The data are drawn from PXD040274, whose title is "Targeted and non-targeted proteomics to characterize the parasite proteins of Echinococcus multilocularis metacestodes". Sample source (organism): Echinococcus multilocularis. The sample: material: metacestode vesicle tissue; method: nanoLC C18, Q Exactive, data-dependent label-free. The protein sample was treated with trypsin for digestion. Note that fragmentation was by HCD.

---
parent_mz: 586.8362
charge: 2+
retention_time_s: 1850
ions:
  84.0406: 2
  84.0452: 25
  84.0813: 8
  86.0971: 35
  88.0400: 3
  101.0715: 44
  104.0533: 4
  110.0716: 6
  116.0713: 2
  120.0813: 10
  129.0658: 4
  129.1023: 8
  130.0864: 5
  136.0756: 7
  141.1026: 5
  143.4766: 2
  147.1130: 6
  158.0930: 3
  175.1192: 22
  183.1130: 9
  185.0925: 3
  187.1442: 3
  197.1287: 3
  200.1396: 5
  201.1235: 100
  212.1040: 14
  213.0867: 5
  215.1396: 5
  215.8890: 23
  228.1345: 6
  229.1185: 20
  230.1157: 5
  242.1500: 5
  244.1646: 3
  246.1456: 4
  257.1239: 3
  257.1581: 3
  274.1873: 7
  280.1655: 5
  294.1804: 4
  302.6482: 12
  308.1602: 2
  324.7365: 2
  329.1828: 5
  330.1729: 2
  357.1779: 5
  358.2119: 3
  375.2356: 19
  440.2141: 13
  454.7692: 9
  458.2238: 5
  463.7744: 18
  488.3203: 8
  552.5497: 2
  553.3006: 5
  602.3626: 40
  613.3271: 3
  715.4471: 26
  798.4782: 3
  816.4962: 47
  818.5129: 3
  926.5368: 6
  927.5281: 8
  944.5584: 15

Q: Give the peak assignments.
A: 175.1192 is y1 +R, 274.1873 is y2 +V, 375.2356 is y3 +T, 488.3203 is y4 +I, 602.3626 is y5 +N, 715.4471 is y6 +I, 816.4962 is y7 +T, 944.5584 is y8 +Q, 229.1185 is b2 +DL, 357.1779 is b3 +Q, 458.2238 is b4 +T, 158.0930 is y1-NH3, 257.1581 is y2-NH3, 358.2119 is y3-NH3, 798.4782 is y7-H2O, 926.5368 is y8-H2O, 927.5281 is y8-NH3, 463.7744 is y8-H2O^2, 440.2141 is b4-H2O, 553.3006 is b5-H2O, 88.0400 is a1, 201.1235 is a2, 329.1828 is a3, 187.1442 is TI-CO internal, 197.1287 is TI-H2O internal, 200.1396 is IN-CO internal, 212.1040 is QT-H2O internal, 215.1396 is TI internal, 228.1345 is IN internal, 230.1157 is QT internal, 242.1500 is LQ internal, 84.0452 is imm(Q-NH3), 86.0971 is imm(L/I), 101.0715 is imm(Q)

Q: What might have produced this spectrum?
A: DLQTINITVR
Confidence: firm, 99%
Not ruled out: none

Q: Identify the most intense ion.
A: The peak at m/z 201.1235 belongs to a2, i.e. the first 2 residues (DL), charge 1+, minus CO.

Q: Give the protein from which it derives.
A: Prohibitin (EmuJ_000435200, A0A068XY19), residues 89 to 98.